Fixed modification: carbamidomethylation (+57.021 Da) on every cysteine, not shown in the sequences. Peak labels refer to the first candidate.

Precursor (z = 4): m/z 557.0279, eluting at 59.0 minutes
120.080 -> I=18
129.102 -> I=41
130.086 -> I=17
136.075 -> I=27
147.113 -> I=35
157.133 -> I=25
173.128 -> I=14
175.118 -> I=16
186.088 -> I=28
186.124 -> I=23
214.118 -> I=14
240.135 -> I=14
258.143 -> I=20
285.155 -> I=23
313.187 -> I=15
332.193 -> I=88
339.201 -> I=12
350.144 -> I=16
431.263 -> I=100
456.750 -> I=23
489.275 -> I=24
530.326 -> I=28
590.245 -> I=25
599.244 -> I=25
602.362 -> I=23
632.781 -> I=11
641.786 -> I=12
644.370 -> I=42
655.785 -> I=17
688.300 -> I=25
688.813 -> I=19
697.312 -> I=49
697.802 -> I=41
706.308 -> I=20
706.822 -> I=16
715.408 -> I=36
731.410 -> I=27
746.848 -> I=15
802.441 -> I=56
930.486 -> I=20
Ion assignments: y(1)-H2O (129.102); y(1)-NH3 (130.086); immonium Y (136.075); y(1) (147.113); int AN (186.088); int NV-CO (186.124); int NV (214.118); y(2)-NH3 (258.143); int VAN (285.155); int NVV (313.187); y(3) (332.193); b(3)-H2O (350.144); y(4) (431.263); y(5) (530.326); b(11)-H2O++ (590.245); b(11)++ (599.244); y(6) (644.370); b(12)++ (655.785); b(13)-H2O++ (697.312); b(13)-NH3++ (697.802); b(13)++ (706.308); y(7) (715.408); b(14)-H2O++ (746.848)
Peptide candidates:
- ETHKDDGGHYGITVANVVGQK, probability 90%
Modified residues: none | Precursor error: -2.1 ppm | Backbone bonds with an ion: 9 of 20 | Protein match: Titin (Ttn, A0A8I5ZUN3) | Order not shown by the fragments: E1-G11, G19-Q20

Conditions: The sample comes from Rattus norvegicus. Proteolysis was carried out with trypsin. Data were collected on Q Exactive.